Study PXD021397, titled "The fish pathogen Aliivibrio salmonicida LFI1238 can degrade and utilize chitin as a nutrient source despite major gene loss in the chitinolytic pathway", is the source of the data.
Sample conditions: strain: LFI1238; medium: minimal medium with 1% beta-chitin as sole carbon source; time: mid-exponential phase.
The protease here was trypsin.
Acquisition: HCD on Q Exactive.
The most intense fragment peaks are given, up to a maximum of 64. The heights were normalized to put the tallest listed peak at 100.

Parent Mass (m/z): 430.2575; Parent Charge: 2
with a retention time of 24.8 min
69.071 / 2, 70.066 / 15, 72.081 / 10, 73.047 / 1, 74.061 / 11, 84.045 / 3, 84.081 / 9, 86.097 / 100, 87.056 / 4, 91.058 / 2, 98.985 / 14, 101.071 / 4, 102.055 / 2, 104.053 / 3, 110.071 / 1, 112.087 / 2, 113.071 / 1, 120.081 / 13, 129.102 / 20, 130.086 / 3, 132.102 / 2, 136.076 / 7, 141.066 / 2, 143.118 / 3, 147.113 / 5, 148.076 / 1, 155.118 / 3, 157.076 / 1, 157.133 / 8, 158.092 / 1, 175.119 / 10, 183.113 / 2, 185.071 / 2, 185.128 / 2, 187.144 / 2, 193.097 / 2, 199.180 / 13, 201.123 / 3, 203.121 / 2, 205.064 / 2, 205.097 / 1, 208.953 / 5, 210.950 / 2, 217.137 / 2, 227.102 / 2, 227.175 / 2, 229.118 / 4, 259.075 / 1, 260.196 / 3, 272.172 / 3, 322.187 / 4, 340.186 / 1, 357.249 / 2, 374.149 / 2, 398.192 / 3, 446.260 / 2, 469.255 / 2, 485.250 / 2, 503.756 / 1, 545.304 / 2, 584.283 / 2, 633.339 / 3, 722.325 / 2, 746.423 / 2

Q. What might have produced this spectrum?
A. ILNMQLK
Estimated confidence: 95%

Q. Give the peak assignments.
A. 86.097 = Imm-L/I | 129.102 = y(1)-H2O | 199.180 = a(2) | 84.081 = Imm-K-NH3 | 147.113 = y(1) | 101.071 = Imm-Q | 87.056 = Imm-N | 260.196 = y(2) | 84.045 = Imm-Q-NH3 | 633.339 = y(5) | 130.086 = y(1)-NH3 | 104.053 = Imm-M | 374.149 = internal NMQ | 227.175 = b(2) | 746.423 = y(6)